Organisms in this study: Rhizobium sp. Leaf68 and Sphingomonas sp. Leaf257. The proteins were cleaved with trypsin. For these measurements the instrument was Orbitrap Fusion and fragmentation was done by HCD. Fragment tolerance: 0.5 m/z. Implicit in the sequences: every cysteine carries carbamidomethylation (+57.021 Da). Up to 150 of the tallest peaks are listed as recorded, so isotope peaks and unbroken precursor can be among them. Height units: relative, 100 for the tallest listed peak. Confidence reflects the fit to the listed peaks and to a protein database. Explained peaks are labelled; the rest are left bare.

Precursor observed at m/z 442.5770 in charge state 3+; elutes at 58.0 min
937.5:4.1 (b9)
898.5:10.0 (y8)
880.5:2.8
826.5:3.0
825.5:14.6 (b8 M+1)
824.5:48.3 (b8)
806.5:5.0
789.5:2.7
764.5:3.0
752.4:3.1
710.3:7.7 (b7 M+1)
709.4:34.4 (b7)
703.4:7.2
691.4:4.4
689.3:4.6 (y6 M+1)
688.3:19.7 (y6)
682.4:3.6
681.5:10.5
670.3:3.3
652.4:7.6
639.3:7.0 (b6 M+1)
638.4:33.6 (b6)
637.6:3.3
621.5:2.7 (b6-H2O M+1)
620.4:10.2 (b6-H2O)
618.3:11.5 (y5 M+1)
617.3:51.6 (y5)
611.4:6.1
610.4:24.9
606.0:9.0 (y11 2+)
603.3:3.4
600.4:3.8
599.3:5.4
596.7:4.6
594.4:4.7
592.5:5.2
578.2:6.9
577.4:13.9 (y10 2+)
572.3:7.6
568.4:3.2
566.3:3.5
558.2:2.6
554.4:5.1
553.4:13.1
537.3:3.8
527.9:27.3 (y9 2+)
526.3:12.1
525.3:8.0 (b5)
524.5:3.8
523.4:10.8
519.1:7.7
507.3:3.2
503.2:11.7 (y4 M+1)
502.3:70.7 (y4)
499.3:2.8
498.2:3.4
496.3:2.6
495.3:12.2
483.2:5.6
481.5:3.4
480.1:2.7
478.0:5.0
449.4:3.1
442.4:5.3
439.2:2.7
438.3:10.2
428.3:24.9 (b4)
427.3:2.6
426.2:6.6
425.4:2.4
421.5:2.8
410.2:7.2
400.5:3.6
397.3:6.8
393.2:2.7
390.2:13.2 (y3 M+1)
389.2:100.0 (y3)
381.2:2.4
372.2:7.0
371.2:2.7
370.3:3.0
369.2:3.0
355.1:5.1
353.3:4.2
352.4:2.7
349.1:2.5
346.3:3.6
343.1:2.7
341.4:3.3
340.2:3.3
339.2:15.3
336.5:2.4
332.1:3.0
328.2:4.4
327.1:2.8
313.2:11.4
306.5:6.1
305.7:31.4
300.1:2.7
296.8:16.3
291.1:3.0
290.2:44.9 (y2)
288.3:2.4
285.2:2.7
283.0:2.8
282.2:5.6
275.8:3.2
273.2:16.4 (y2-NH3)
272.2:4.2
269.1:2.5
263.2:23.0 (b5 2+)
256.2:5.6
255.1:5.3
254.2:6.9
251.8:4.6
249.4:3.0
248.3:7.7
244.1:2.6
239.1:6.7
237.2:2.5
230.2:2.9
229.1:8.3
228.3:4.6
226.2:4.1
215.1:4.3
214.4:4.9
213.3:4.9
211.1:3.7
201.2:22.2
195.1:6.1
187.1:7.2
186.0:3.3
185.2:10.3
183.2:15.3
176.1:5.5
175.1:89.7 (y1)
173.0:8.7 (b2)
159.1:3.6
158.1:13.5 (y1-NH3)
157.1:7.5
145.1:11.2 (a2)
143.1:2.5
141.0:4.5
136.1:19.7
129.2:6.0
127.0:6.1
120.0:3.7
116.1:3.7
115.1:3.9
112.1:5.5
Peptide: DGVRPIADLVDR
Probability: 0.99
Alternatives: none in contention
Elemental formula: C56H96N18O19; Mass error: -0.6 ppm; Matched intensity: 52%; Backbone bonds with an ion: 11 of 11; Order taken from the database: none